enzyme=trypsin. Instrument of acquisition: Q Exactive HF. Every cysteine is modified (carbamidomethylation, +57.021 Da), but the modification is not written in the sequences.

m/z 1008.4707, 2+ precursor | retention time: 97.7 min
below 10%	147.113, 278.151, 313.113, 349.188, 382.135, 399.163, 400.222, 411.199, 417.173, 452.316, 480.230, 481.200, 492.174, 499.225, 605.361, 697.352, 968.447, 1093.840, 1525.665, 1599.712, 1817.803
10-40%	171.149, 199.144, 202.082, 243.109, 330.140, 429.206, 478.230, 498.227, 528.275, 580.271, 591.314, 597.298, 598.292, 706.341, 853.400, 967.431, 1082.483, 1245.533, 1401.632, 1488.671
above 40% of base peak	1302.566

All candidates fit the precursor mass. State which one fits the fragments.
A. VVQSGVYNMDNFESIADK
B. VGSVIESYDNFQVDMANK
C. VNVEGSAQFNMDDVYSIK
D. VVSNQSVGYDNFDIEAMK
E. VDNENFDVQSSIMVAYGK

Final answer: D, VVSNQSVGYDNFDIEAMK. For the b and y ions, the match counts are 3 for A, 1 for B, 1 for C, 16 for D and 1 for E.

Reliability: 99%
Ions assigned: 147.113 [y1], 171.149 [a2], 199.144 [b2], 202.082 [int(SN)], 243.109 [int(NQ)], 278.151 [y2], 330.140 [int(SNQ)], 349.188 [y3], 400.222 [b4], 417.173 [int(SNQS)], 429.206 [int(VSNQ)], 478.230 [y4], 492.174 [int(DNFD)], 528.275 [b5], 591.314 [y5], 597.298 [b6-H2O], 598.292 [b6-NH3], 697.352 [b7-NH3], 706.341 [y6], 853.400 [y7], 1082.483 [y9], 1245.533 [y10], 1302.566 [y11], 1401.632 [y12], 1488.671 [y13], 1599.712 [y14-NH3], 1817.803 [y16]